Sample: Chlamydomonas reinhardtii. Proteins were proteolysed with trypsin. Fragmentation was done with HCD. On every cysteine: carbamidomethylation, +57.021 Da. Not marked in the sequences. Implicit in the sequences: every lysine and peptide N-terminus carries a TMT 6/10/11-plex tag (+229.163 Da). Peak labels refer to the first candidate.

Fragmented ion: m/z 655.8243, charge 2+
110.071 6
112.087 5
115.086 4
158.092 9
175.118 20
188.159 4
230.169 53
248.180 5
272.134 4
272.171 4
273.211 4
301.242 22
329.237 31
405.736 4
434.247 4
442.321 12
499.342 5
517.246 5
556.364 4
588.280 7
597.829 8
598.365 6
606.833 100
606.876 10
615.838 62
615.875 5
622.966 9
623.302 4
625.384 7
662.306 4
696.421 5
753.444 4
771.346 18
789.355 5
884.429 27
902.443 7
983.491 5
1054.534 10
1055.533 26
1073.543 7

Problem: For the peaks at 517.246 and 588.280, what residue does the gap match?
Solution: A residue mass of 71.037, that of alanine (A), matches the observed gap of 71.034.

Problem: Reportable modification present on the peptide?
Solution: Yes, the following: phosphorylation on S5.

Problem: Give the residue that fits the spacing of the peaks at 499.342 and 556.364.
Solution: Spacing 57.022 -> glycine (G), residue mass 57.021.

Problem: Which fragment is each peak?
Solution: 175.118 = y1 +R, 517.246 = y7, 588.280 = y8 +A, 329.237 = b1 +V, 442.321 = b2 +L, 499.342 = b3 +G, 556.364 = b4 +G, 158.092 = y1-NH3, 272.134 = y3-NH3, 771.346 = y11-H3PO4, 884.429 = y12-H3PO4, 625.384 = b5-H3PO4, 696.421 = b6-H3PO4, 753.444 = b7-H3PO4, 301.242 = a1, 606.833 = precursor-H3PO4++, 112.087 = imm. R-NH3, 230.169 = intact tag

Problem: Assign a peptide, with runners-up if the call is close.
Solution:
#1 VLGGS(+79.97)AGGGGGGR	firm, 99%

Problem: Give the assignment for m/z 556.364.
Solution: The ion b4 accounts for m/z 556.364: the first 4 residues (VLGG), charge 1+.

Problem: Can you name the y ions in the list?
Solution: y1, y7 and y8.

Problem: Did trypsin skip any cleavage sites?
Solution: The peptide contains none.